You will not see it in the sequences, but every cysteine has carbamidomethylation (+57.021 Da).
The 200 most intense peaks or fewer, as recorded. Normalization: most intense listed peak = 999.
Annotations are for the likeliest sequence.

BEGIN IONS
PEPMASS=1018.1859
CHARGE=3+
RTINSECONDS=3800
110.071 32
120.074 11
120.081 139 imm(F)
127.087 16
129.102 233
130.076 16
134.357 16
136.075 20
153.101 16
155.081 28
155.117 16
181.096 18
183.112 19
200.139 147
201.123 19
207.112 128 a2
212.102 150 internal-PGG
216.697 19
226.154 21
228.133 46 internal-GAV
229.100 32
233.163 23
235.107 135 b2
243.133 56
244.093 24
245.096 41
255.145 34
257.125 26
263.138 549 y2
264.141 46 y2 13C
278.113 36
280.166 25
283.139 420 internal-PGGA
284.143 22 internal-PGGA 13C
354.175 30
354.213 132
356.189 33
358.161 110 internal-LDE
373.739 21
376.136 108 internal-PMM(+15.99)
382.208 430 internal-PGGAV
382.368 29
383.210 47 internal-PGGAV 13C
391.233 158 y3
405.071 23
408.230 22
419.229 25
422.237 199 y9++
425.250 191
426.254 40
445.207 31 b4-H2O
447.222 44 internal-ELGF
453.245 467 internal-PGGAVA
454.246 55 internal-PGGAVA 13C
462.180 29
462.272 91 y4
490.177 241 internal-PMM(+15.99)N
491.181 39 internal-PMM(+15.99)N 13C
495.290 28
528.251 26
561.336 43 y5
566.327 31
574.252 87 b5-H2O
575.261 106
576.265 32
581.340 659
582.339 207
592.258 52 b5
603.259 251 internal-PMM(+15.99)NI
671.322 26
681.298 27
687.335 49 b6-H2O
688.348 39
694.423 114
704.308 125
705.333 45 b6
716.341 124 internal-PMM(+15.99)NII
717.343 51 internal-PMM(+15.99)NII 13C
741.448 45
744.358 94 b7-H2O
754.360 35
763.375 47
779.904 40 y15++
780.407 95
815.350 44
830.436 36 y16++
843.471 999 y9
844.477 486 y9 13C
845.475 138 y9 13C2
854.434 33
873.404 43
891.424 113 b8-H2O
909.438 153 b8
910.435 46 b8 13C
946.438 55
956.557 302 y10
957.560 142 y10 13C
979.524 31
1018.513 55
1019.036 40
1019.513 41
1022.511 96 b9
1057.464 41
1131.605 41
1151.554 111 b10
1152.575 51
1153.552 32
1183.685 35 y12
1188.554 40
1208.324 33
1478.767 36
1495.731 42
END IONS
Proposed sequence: SFLDELGFLEIETPMM(+15.99)NIIPGGAVAKPF, 65%; SFLDELGFLEIETPM(+15.99)MNIIPGGAVAKPF, 30%
Localization is not certain.
Species: Homo sapiens

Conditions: Derived from Homo sapiens. MS/MS fragmentation: HCD.